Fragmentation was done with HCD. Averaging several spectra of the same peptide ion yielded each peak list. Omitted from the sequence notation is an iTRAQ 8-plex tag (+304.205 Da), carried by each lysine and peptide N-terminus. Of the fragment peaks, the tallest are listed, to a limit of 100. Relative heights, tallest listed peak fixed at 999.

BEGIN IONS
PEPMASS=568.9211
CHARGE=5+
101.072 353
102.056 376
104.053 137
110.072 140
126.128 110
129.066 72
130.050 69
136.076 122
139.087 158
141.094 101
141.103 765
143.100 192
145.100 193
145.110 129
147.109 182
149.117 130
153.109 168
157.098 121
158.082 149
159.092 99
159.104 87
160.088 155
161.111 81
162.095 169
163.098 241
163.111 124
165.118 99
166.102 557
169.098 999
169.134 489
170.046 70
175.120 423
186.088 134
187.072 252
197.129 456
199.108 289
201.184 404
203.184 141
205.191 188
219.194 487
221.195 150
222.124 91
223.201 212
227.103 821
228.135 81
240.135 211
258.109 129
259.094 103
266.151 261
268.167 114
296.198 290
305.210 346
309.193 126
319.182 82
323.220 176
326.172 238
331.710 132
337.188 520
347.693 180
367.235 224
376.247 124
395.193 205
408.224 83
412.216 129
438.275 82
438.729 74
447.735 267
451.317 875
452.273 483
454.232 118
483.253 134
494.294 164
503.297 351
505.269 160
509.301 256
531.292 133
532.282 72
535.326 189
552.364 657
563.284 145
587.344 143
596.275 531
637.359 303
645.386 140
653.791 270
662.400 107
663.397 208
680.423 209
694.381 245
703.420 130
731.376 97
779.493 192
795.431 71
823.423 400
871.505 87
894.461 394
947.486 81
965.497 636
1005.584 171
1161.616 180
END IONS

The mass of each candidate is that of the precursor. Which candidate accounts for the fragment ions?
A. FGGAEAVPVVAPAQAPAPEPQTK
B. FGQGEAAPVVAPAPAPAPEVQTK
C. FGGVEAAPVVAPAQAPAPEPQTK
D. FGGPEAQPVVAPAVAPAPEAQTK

Candidate B. Matches (b and y ions) = 6 for A, 14 for B, 5 for C and 7 for D.

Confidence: confident, 99%
Assigned peaks: 451.317 (y1), 552.364 (y2), 680.423 (y3), 779.493 (y4), 1005.584 (y6), 503.297 (y6++), 587.344 (y8++), 509.301 (b2), 637.359 (b3), 694.381 (b4), 823.423 (b5), 894.461 (b6), 965.497 (b7), 1161.616 (b9), 663.397 (y3-NH3), 331.710 (y3-H2O++), 494.294 (y6-H2O++), 947.486 (b7-H2O), 795.431 (a5), 240.135 (int(AAP)), 258.109 (int(GEA)), 266.151 (int(PAP)), 268.167 (int(APV)), 296.198 (int(PVV)), 326.172 (int(PEV)), 337.188 (int(APAP)), 367.235 (int(APVV)), 395.193 (int(PAPE)), 454.232 (int(PEVQ)), 505.269 (int(PAPAPA)), 535.326 (int(PVVAPA)), 563.284 (int(PAPAPE)), 101.072 (Imm-Q), 102.056 (Imm-E), 305.210 (whole tag)